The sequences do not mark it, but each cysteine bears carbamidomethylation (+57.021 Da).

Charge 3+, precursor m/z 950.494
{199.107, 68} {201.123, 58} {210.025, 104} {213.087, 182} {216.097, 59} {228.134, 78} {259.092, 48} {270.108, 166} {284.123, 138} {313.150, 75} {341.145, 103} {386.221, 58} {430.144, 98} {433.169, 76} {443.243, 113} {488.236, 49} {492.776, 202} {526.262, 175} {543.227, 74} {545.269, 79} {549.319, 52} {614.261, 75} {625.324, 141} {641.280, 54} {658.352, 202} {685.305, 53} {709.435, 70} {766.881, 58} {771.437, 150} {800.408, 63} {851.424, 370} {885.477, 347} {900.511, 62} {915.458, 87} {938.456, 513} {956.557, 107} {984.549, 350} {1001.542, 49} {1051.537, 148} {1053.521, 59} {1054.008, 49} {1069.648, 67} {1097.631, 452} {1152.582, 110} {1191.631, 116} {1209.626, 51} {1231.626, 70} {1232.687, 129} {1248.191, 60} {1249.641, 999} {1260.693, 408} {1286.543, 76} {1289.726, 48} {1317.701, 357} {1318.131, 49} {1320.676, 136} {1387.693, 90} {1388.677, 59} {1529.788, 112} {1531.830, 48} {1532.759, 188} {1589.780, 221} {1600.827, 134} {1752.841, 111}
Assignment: RSDSVILNVLYGPDAPTISPLN[Deamidated]TSYR
Reliability: high, 99%
Alternative assignments: n/a
Molecular formula: C126H201N33O42; Calculated mass: 2848.4607 Da; Precursor neutral mass: 2848.460 Da
Assigned peaks: 199.107 internal-PT; 201.123 internal-IS; 213.087 internal-PD; 228.134 internal-LN; 270.108 internal-GPD; 284.123 internal-PDA; 341.145 internal-GPDA; 386.221 b7++; 433.169 internal-YGPD; 443.243 b8++; 492.776 b9++; 526.262 y4+; 545.269 b5+; 549.319 b10++; 625.324 y11++; 658.352 b6+; 766.881 y14++; 771.437 b7+; 851.424 y7+; 885.477 b8+; 938.456 y8+; 956.557 a9+; 984.549 b9+; 1051.537 y9+; 1097.631 b10+; 1152.582 y10+; 1231.626 y11-H2O+; 1249.641 y11+; 1260.693 b11+; 1320.676 y12+; 1529.788 b14+; 1532.759 y14+; 1589.780 y15+; 1600.827 b15+; 1752.841 y16+

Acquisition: Sample: Homo sapiens. Conditions of this sample: material: lung tissue; clinical group: lung adenocarcinoma tumor; method: nanoLC-MS/MS, Q Exactive Plus, data-dependent, label-free. Proteolysis: trypsin. Fragmented by HCD.